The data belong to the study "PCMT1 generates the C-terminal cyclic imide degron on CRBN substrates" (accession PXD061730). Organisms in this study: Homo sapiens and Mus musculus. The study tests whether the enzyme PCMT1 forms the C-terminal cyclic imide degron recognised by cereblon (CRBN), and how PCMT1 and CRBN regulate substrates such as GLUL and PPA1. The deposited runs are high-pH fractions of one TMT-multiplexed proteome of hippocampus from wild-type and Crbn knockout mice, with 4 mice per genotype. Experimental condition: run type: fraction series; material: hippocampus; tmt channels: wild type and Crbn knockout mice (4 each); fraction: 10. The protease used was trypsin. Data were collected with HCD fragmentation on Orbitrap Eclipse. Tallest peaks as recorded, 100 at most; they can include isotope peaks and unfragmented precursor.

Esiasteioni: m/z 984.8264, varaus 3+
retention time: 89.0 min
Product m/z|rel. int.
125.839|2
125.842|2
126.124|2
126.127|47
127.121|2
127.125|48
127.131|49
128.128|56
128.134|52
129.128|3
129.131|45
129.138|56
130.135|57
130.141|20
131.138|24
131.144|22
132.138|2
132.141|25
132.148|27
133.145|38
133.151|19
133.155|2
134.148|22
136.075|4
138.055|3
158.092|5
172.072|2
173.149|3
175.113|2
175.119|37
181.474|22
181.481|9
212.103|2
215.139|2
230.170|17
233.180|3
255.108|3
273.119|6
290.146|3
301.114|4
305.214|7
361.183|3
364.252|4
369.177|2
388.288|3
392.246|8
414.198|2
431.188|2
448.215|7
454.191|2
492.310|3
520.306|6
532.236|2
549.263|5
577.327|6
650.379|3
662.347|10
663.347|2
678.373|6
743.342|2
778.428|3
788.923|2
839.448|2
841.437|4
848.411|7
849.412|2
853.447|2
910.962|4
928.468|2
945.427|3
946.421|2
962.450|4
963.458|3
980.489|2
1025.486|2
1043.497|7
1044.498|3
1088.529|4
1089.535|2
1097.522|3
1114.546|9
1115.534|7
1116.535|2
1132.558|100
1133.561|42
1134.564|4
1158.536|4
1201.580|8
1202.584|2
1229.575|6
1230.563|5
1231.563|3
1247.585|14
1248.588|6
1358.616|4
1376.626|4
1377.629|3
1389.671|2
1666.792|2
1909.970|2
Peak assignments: y1 +R at 175.119, y2 +D at 290.146, y3 +A at 361.183, y4 +S at 448.215, y5 +T at 549.263, y6 +L at 662.347, y8 +GE at 848.411, y9 +N at 962.450, y11 +GI at 1132.558, y12 +N[+0.9840] at 1247.585, y13 +E at 1376.626, y15 +TK[+304.2071] at 1909.970, b1 +[+304.2071]-S at 392.246, b2 +Q at 520.306, b3 +G at 577.327, b4 +T at 678.373, b5 +Y at 841.437, b6 +S at 928.468, b7 +D at 1043.497, b9++ +TK[+304.2071] at 788.923, b10++ +E at 853.447, b11++ +N[+0.9840] at 910.962, b21++ at 1389.671, y1-NH3 at 158.092, y2-NH3 at 273.119, y4-NH3 at 431.188, y5-NH3 at 532.236, y9-NH3 at 945.427, y11-H2O at 1114.546, y11-NH3 at 1115.534, y12-H2O at 1229.575, y13-H2O at 1358.616, b7-H2O at 1025.486, a1 at 364.252, a2 at 492.310, a4 at 650.379, int NG at 172.072, int LT at 215.139, int NGE at 301.114, int INGE at 414.198, int DTK[+304.2071]E at 778.428, imm Y at 136.075, cleaved tag at 305.214, reporter ion at 126.124, reporter ion at 126.127, reporter ion at 127.121, reporter ion at 127.125, reporter ion at 127.131, reporter ion at 128.128, reporter ion at 128.134, reporter ion at 129.128, reporter ion at 129.131, reporter ion at 129.138, reporter ion at 130.135, reporter ion at 130.141, reporter ion at 131.138, reporter ion at 131.144, reporter ion at 132.138, reporter ion at 132.141, reporter ion at 132.148, reporter ion at 133.145, reporter ion at 133.151, reporter ion at 133.155, reporter ion at 134.148, y6 13C at 663.347, y8 13C at 849.412, y9 13C at 963.458, b7 13C at 1044.498, y11-NH3 13C at 1116.535, y11 13C at 1133.561, y11 13C2 at 1134.564, y12 13C at 1248.588, y13 13C at 1377.629
Candidates, best first: {"[+304.2071]-SQGTYSDTK[+304.2071]EN[+0.9840]GINGELTSADR": "99%"}
Modifications: a TMTpro tag on the N-terminus, a TMTpro tag on K9 and deamidation on N11
Calculated monoisotopic mass: 2951.4605 Da
Share of listed intensity explained: 90%
Protein match: Microtubule-associated protein 2 (Map2, P20357)
Species: Mus musculus